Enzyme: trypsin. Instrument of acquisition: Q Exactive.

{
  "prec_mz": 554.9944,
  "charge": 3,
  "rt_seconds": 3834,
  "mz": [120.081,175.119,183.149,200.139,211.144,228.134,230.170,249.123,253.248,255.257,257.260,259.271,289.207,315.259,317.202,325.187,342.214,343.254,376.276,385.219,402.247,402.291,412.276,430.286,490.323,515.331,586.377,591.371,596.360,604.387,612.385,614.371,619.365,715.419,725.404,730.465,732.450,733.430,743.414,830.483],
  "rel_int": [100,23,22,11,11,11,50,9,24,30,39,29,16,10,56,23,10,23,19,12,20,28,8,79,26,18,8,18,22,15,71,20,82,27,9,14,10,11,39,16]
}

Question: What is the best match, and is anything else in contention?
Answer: (tmt)-LFEITPEK(succ)K(tmt)
Confidence: probable

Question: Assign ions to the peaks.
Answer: imm F (120.081), whole tag (230.170), a1+ (315.259), b1+ (343.254), y1+ (376.276), b2+ (490.323), y2-H2O+ (586.377), a3+ (591.371), y2+ (604.387), b3+ (619.365), y3-H2O+ (715.419), b4+ (732.450), y3+ (733.430), y4+ (830.483)

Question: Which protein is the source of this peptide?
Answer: Convicilin (CVCA, P13915, Pisum sativum), residues 386 to 394; number of other genes with the same peptide: 3.

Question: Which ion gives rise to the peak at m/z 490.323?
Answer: It is b2+ at m/z 490.323: the first 2 residues (LF), charge 1+.

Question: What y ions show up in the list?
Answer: y1, y2, y3 and y4.

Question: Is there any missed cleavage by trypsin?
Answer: Count: 0.